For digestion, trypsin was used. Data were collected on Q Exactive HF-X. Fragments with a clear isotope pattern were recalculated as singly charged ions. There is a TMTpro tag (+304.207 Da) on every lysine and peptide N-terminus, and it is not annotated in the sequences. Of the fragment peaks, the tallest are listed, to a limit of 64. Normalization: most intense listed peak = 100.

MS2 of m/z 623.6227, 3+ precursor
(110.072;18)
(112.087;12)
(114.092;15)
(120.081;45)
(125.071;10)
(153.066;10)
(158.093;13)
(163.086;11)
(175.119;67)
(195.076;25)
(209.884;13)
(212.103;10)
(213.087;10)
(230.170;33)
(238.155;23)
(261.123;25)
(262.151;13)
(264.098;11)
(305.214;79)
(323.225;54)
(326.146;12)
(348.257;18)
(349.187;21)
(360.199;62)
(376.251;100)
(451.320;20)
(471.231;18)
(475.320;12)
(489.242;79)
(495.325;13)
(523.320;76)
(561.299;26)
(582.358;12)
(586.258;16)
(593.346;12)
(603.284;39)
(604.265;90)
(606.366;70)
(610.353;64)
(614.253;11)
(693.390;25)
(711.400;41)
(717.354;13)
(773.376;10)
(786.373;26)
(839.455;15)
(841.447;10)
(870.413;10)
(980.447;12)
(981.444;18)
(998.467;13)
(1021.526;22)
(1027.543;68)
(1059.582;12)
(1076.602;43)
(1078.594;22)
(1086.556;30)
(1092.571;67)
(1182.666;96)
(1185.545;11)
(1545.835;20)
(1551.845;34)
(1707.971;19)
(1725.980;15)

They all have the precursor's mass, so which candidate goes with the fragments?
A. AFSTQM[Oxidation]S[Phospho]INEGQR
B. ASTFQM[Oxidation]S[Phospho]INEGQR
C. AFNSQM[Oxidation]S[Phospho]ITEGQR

Answer: A
Series b and y, matched ions: 9 for A, 7 for B and 5 for C.

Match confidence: high
What each peak is:
112.087  R-NH3 immonium
120.081  F immonium
158.093  y1-NH3
175.119  y1
305.214  cleaved tag
348.257  a1
360.199  y3
376.251  b1
471.231  y4-H2O
489.242  y4
495.325  a2
523.320  b2
582.358  a3
586.258  y5-NH3
603.284  y5
610.353  b3
693.390  b4-H2O
711.400  b4
839.455  b5